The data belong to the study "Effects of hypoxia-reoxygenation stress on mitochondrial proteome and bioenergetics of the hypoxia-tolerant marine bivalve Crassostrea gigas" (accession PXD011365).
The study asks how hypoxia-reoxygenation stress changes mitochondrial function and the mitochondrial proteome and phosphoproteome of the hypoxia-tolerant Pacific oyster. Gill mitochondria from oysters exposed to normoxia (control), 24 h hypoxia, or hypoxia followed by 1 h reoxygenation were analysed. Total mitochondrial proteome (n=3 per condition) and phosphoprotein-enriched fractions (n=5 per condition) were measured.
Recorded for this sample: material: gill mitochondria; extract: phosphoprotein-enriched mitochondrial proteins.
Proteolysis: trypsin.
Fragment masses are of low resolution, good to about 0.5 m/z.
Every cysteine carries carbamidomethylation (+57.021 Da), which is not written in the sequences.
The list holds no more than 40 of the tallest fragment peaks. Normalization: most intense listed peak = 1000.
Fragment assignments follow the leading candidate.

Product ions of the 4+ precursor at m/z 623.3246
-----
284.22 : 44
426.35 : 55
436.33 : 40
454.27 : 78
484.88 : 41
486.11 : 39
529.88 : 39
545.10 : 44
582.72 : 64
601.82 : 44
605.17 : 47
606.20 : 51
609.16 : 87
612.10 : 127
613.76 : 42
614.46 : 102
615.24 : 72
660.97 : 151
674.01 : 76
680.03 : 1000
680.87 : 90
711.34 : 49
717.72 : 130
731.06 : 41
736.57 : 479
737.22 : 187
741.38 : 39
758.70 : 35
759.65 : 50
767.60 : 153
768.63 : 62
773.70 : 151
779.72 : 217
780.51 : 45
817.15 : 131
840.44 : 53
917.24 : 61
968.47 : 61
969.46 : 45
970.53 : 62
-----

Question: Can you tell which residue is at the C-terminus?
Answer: Lysine, i.e. K.

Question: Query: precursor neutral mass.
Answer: It is 2489.269 Da, since (m/z − 1.00728) × 4 gives that value.

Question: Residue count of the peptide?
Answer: Residue count: 25.

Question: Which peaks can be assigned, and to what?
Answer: 284.22 (b(3)), 454.27 (b(5)), 612.10 (y(18)+++), 660.97 (y(19)+++), 680.03 (y(20)+++), 717.72 (y(21)+++), 736.57 (y(22)+++), 767.60 (y(15)++), 779.72 (y(23)+++), 817.15 (y(16)++), 840.44 (b(9)-H2O), 917.24 (y(18)++)

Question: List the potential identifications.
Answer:
1. GPEGLGFSIVGGHGSPHGDLPIYVK (very high)

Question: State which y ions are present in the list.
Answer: y15, y16, y18, y19, y20, y21, y22 and y23.

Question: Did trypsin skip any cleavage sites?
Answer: No.